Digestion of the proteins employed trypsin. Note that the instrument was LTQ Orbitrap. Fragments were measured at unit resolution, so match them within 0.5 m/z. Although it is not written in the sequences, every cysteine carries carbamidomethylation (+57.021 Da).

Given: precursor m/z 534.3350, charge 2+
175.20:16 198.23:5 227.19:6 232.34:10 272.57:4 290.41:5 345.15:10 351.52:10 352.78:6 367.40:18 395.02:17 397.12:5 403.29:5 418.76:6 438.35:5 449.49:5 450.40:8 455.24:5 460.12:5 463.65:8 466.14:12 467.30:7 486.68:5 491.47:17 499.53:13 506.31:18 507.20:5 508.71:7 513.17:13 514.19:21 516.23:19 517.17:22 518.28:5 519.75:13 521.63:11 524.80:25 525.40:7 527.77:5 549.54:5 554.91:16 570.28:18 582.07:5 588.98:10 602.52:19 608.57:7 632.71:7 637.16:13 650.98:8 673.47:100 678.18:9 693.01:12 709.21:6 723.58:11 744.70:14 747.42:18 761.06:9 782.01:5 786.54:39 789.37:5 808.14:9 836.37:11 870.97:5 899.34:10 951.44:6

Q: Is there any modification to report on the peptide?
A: No, none.

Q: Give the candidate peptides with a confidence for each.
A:
1) APLLAAWLGR	0.99

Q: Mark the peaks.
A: y1 at 175.20, y2 at 232.34, y3 at 345.15, a4 at 367.40, a5 at 438.35, y8++ at 450.40, prec-H2O++ at 525.40, y5 at 602.52, y6 at 673.47, b7 at 723.58, y7 at 786.54

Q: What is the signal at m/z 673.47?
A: At m/z 673.47: y6, corresponding to the last 6 residues (AAWLGR), charge 1+.

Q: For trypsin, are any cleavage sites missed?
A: Count: 0.

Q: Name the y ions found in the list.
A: y1, y2, y3, y5, y6, y7 and y8.

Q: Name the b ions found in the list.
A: b7.